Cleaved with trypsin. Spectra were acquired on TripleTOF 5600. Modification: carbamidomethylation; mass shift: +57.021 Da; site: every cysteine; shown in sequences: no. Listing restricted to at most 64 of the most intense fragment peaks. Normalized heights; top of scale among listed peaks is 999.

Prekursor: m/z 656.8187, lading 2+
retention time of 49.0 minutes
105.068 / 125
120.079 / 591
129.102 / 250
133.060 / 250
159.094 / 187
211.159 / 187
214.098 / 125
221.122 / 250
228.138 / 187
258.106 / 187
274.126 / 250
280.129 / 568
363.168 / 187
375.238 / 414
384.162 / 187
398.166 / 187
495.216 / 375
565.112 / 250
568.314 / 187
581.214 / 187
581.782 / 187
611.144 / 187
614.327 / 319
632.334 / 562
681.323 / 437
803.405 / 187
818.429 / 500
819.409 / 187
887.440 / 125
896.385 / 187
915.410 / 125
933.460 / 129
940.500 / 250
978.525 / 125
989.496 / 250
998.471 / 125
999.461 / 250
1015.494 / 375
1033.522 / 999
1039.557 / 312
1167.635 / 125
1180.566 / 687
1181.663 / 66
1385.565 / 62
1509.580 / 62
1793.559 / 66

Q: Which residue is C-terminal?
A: N, asparagine.

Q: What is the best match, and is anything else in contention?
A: KFVEGAWNTFN
Assignment confidence: high, 99%

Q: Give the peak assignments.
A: 120.08 -> imm F; 133.06 -> y1; 159.09 -> imm W; 258.11 -> int. EGA; 280.13 -> y2; 363.17 -> y3-H2O; 375.24 -> b3; 495.22 -> y4; 581.78 -> b10-H2O++; 614.33 -> b6-H2O; 632.33 -> b6; 818.43 -> b7; 1015.49 -> b9-H2O; 1033.52 -> b9; 1180.57 -> b10

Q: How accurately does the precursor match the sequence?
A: The expected m/z is 656.8197, making the error -1.5 ppm.